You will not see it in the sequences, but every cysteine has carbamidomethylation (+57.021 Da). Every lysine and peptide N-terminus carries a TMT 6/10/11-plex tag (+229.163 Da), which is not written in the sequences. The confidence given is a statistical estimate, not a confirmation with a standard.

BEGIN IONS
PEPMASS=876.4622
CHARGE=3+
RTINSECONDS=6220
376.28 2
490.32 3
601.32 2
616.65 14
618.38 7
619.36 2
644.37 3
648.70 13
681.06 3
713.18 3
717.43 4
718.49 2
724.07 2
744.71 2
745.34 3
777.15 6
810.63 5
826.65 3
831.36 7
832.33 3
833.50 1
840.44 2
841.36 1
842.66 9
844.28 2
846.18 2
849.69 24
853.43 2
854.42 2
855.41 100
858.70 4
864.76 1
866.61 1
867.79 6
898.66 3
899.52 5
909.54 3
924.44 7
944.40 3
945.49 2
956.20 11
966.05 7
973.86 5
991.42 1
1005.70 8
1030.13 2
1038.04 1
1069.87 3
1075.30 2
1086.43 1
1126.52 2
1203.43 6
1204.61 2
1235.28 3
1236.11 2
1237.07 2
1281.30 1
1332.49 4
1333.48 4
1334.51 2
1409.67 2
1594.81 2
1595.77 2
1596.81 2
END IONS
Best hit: MSM[+15.9949]KEVDEQMLNVQNK
Match probability: 60%
Competing matches: M[+15.9949]SMKEVDEQMLNVQNK 40%
Same sequence; the site is what is uncertain.
Precursor neutral mass: 2626.365 Da
Fragment ions (top candidate): 490.32 = y2; 618.38 = y3; 717.43 = y4; 831.36 = y5; 944.40 = y6; 1203.43 = y8; 1332.49 = y9; 648.70 = b7(2+); 842.66 = b10(2+); 956.20 = b12(2+); 1005.70 = b13(2+); 1126.52 = b15(2+); 924.44 = a4; 619.36 = y3+i; 718.49 = y4+i; 832.33 = y5+i; 945.49 = y6+i; 1204.61 = y8+i; 1333.48 = y9+i

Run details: The specimen is from Homo sapiens. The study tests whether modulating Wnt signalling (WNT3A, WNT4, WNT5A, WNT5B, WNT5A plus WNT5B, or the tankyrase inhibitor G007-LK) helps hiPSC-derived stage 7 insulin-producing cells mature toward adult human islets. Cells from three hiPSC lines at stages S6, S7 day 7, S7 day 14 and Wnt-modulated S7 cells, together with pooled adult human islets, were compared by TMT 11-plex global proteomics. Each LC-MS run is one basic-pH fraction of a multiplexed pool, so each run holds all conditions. Sample details: run type: fraction series; material: hiPSC-derived pancreatic endocrine cells and adult pancreatic islets (mixed in TMT pool); extract: basic pH reversed-phase peptide fraction. The peptides result from digestion with trypsin. Instrument and fragmentation method: Orbitrap Fusion, CID. Low-resolution MS/MS; allow 0.5 m/z on fragment masses.